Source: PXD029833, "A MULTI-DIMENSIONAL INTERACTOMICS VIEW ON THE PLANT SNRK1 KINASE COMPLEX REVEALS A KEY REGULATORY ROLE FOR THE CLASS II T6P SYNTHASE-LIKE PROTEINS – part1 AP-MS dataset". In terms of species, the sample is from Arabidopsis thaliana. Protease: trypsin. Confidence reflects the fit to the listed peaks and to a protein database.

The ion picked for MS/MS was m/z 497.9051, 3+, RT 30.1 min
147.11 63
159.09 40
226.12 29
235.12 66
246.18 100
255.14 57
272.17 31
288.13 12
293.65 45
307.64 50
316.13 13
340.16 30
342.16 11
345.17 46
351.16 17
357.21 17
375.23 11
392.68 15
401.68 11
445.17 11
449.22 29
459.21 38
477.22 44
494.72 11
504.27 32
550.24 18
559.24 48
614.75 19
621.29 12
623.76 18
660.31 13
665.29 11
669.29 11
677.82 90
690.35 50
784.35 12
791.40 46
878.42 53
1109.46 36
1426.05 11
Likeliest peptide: HPQNHSTWEEVK
Certainty: high
Also possible: none
Modifications: none | Calculated mass: 1490.6902 Da | Mass error: +2.2 ppm | Share of listed intensity explained: 82% | Bond coverage: 10 of 11 | Measured neutral mass: 1490.693 Da
Peak annotations:
m/z 147.11: y1
m/z 159.09: immonium W
m/z 226.12: internal-PQ
m/z 235.12: b2
m/z 246.18: y2
m/z 288.13: internal-TW
m/z 307.64: b5^2
m/z 316.13: internal-WE
m/z 340.16: internal-PQN
m/z 342.16: b6-18^2
m/z 345.17: b3-18
m/z 351.16: b6^2
m/z 357.21: y3-18
m/z 375.23: y3
m/z 392.68: b7-18^2
m/z 401.68: b7^2
m/z 445.17: internal-WEE
m/z 449.22: a4
m/z 459.21: b4-18
m/z 477.22: b4
m/z 494.72: b8^2
m/z 504.27: y4
m/z 550.24: b9-18^2
m/z 559.24: b9^2
m/z 614.75: b10-18^2
m/z 623.76: b10^2
m/z 677.82: y11^2
m/z 690.35: y5
m/z 784.35: b7-18
m/z 791.40: y6
m/z 878.42: y7